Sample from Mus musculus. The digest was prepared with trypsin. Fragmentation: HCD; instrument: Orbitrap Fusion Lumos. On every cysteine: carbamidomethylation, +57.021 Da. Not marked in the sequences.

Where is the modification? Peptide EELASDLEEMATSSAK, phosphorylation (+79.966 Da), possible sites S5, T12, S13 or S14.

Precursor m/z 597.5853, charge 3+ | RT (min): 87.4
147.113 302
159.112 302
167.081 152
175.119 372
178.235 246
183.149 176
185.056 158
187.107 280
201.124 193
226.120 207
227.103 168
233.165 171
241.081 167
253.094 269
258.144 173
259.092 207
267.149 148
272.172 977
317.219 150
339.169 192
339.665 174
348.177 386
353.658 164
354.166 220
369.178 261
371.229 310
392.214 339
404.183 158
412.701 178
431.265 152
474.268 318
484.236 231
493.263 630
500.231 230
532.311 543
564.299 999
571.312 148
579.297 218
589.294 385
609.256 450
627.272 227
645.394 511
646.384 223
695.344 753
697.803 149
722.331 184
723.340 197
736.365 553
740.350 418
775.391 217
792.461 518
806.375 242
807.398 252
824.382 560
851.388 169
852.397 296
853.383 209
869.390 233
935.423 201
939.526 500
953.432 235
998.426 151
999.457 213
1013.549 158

Take y(5) at 493.263, y(6) at 564.299 and y(7) at 695.344: this evidence fits S5 and not T12. Placement on S5 fits y(5) at 493.263, y(6) at 564.299 and y(7) at 695.344; placement on S13 does not. Placement on S5 fits y(5) at 493.263, y(6) at 564.299 and y(7) at 695.344; placement on S14 does not. Modified at S5: EELAS(ph)DLEEMATSSAK.

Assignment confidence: 0.99
Peak assignments:
147.113  y(1)
201.124  y(2)-NH3
241.081  b(2)-H2O
259.092  b(2)
339.169  y(7)-H2O^2
339.665  y(7)-NH3^2
348.177  y(7)^2
354.166  b(3)-H2O
392.214  y(4)
404.183  y(8)-NH3^2
412.701  y(8)^2
493.263  y(5)
564.299  y(6)
627.272  b(6)-H3PO4
695.344  y(7)
740.350  b(7)-H3PO4
806.375  y(8)-H2O
824.382  y(8)
869.390  b(8)-H3PO4
935.423  y(9)-H2O
953.432  y(9)
998.426  b(9)-H3PO4
Likely interfering peptide: DHKDNLEFFLTNLGK [z=3] - b(2) 253.094, y(3) 317.219, y(4) 431.265, y(5) 532.311, y(6) 645.394, b(6) 723.340, y(7) 792.461, y(8) 939.526, b(8) 999.457